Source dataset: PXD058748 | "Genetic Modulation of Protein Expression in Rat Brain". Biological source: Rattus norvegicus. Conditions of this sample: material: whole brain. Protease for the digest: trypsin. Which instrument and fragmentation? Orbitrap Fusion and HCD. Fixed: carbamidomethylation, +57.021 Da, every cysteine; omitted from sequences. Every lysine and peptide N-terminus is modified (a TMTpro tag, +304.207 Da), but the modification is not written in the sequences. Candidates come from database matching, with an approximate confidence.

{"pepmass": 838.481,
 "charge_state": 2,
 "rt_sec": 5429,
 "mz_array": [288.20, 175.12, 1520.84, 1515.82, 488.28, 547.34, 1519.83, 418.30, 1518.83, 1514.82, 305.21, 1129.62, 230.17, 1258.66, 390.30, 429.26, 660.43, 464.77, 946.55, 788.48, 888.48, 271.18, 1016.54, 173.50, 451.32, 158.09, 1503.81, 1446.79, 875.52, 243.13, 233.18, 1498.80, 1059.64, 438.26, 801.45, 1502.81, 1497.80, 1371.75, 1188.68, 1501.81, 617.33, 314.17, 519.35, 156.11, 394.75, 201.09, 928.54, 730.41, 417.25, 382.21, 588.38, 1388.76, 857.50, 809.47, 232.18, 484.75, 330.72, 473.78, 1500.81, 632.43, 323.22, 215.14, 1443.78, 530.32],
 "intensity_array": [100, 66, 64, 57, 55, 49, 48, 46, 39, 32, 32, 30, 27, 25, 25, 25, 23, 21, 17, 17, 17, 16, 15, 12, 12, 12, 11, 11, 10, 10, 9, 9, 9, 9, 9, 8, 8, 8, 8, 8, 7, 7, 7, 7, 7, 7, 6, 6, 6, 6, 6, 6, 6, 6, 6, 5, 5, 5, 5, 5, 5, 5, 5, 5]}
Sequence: LELQSALEAEIR - high, 99%
PTMs: only the fixed ones | Monoisotopic mass: 1674.9477 Da | Explained intensity: 57% | Bond coverage: 11 of 11 | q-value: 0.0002 | Observed mass: 1674.947 Da | Residues the ladder does not order: none
What each peak is: y1-NH3 at 158.09, y1 at 175.12, int. EA at 201.09, int. EL-CO at 215.14, int. EL at 243.13, y2-NH3 at 271.18, y2 at 288.20, tag ion at 305.21, int. ALE at 314.17, a1 at 390.30, y3 at 417.25, b1 at 418.30, y4 at 488.28, a2 at 519.35, b2 at 547.34, y5 at 617.33, a3 at 632.43, b3 at 660.43, y6 at 730.41, b4 at 788.48, y7 at 801.45, b5-H2O at 857.50, b5 at 875.52, y8 at 888.48, b6-H2O at 928.54, b6 at 946.55, y9 at 1016.54, b7 at 1059.64, y10 at 1129.62, b8 at 1188.68, y11 at 1258.66, b10 at 1388.76